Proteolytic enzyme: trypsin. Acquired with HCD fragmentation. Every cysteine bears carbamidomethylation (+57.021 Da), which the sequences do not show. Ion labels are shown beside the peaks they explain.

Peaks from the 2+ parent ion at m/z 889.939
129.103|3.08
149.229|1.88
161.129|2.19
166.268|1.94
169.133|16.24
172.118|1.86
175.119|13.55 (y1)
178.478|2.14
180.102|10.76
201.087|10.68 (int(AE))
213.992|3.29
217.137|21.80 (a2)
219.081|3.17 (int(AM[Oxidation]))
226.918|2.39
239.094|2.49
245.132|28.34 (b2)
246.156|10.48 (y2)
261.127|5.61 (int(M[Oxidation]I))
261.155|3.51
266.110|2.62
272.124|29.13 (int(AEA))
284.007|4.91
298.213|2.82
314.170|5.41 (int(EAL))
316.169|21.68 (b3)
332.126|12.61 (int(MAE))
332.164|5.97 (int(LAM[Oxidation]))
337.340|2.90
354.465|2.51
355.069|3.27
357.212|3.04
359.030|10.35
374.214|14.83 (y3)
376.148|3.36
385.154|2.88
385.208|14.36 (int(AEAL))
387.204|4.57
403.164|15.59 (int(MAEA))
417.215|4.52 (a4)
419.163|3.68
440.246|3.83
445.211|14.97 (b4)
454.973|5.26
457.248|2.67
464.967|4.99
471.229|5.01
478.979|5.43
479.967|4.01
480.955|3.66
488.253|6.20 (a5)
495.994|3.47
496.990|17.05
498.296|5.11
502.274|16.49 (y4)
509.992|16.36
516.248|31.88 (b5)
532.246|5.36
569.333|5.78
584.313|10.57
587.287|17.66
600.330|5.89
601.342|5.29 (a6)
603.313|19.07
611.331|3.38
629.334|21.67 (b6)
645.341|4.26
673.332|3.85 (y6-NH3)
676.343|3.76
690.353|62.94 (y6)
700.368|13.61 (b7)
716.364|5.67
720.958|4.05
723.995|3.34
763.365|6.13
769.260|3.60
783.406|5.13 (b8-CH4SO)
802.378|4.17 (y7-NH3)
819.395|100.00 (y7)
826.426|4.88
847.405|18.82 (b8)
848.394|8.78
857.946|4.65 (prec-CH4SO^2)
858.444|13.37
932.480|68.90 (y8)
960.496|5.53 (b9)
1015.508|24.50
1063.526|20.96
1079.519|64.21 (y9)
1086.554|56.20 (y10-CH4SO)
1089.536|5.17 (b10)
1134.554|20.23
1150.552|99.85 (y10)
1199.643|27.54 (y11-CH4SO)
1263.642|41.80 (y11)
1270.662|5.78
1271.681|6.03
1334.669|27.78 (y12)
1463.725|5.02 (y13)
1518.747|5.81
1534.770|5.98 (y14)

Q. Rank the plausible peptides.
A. LMAEALAM[Oxidation]IESTQQAR (99%)